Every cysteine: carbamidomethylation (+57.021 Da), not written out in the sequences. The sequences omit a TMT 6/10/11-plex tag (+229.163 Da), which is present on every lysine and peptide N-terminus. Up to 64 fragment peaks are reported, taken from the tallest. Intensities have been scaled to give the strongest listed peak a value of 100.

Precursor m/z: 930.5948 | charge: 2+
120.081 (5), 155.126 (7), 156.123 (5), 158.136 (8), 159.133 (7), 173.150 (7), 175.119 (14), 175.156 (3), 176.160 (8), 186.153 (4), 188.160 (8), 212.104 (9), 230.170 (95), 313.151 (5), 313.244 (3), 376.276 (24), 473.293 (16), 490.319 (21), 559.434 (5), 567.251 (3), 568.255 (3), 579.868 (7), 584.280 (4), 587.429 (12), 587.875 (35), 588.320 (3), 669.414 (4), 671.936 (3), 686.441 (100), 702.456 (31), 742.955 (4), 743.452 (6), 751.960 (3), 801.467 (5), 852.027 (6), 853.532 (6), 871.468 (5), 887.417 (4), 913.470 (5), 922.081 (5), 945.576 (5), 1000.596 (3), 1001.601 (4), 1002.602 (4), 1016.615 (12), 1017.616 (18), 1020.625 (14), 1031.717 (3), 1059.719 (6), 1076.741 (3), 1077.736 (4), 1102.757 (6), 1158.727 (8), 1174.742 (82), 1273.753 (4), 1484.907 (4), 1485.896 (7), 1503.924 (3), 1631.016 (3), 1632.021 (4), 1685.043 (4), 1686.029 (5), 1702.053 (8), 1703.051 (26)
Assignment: KDKDPVNK
Estimated confidence: firm
PTMs: only the fixed ones; Chemical formula: C72[13C]16H150N16[15N]4O22; Calculated monoisotopic mass: 1859.1652 Da; Bonds covered: 6 of 7; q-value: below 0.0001; From protein: Small ribosomal subunit protein eS25 (Rps25, P62852); Measured neutral mass: 1859.175 Da; Order not fixed by the main ion series: P5-V6
Peaks accounted for: 686.441 (y4), 230.170 (tag ion), 1174.742 (b4), 587.875 (b4++), 702.456 (b2), 376.276 (y1), 490.319 (y2), 473.293 (y2-NH3), 587.429 (b1), 1158.727 (y6), 579.868 (y6++), 1059.719 (b3), 743.452 (b7++ 13C), 559.434 (a1), 801.467 (y5), 922.081 (precursor-NH3++), 669.414 (y4-NH3), 1273.753 (y7), 1484.907 (b7), 742.955 (b7++), 588.320 (internal-DKD), 1031.717 (a3)

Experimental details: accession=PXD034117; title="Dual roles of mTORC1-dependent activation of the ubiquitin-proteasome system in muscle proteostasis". The sample was taken from Mus musculus. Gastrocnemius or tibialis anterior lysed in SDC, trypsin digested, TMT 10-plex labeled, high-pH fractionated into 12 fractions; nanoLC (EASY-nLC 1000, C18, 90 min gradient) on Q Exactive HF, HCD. Recorded for this sample: material: skeletal muscle. Proteins were cut into peptides with trypsin. The instrument in this experiment was Q Exactive HF.